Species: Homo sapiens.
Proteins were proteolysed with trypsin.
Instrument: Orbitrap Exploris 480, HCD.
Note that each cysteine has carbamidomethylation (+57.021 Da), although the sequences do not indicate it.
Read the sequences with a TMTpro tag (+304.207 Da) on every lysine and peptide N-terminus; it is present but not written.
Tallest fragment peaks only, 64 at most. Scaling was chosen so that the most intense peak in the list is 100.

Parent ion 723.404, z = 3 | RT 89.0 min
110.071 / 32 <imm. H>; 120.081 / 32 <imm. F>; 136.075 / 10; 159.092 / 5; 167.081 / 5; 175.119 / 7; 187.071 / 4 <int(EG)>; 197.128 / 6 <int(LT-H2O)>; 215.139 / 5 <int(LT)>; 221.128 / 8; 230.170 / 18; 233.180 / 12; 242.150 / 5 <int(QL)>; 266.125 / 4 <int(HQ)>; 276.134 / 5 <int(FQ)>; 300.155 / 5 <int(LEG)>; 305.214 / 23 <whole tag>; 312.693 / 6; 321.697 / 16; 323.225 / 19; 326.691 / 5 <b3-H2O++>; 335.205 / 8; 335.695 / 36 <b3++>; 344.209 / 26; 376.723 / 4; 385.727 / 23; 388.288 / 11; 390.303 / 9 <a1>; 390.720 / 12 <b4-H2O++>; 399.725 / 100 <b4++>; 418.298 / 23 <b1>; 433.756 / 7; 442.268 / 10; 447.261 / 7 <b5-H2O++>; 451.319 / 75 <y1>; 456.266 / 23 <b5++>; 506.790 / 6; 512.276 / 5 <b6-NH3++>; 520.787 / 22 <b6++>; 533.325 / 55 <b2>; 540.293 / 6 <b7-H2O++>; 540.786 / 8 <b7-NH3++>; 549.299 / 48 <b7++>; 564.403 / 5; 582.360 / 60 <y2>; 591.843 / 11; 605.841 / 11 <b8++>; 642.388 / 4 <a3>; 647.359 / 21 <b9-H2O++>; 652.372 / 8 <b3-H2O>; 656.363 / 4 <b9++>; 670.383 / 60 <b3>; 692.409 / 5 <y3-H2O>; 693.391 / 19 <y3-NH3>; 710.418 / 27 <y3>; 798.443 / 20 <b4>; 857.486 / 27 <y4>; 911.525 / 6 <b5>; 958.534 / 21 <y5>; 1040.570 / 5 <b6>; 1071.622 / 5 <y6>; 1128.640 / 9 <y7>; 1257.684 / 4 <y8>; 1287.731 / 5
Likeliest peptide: LN[Deamidated]HQLEGLTFQMK
Posterior probability: 0.99
Chemical formula: C85[13C]14H160N20[15N]4O27S | Calculated mass: 2167.1957 Da | Matched intensity: 80% | Cleavages seen: 12 of 12 | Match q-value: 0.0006 | Protein: Apolipoprotein A-IV (APOA4, P06727) | Taxon: Homo sapiens | Observed mass: 2167.190 Da | Residues whose order the peaks leave open: none